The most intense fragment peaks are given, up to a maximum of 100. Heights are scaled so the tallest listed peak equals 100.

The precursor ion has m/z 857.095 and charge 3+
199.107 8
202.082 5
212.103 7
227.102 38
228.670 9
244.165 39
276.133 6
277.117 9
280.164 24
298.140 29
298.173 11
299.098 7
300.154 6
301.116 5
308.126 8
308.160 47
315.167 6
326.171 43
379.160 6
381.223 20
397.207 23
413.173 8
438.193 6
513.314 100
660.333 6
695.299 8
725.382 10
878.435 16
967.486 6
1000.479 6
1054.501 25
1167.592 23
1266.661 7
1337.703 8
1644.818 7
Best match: (pyro)-QTIADNSLVGSYAVLSNQGGMVHPK [0.90]
Modified residues: cyclisation to pyroglutamate on the N-terminus | Molecular formula: C111H177N31O37S | Theoretical neutral mass: 2568.2642 Da | Backbone bonds with an ion: 11 of 24 | Protein match: Eukaryotic translation initiation factor 6 (eIF6, P56538) | Position in protein: 140-164 | Species: Drosophila melanogaster | Measured neutral mass: 2568.263 Da
Marked peaks: y2 = 244.165, y3 = 381.223, y7 = 725.382, y9 = 967.486, y10 = 1054.501, y11 = 1167.592, y12 = 1266.661, y13 = 1337.703, y16 = 1644.818, b3 = 326.171, b4 = 397.207, b3-H2O = 308.160, b7-H2O = 695.299, a3 = 298.173, int NS = 202.082, int IAD = 300.154, int ADN = 301.116, int GSY = 308.126, int NSL = 315.167, int GSYA = 379.160

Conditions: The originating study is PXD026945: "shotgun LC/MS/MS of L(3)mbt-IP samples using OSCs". Sampled organism(s): Drosophila melanogaster. Experimental condition: strain: ovarian somatic cells (OSC); material: nuclear extract; medium: Shields and Sang M3 insect medium with fly extract and FBS; extract: anti-L(3)mbt immunoprecipitate. Digestion enzyme: trypsin. MS2 spectra: HCD, acquired on Q Exactive Plus.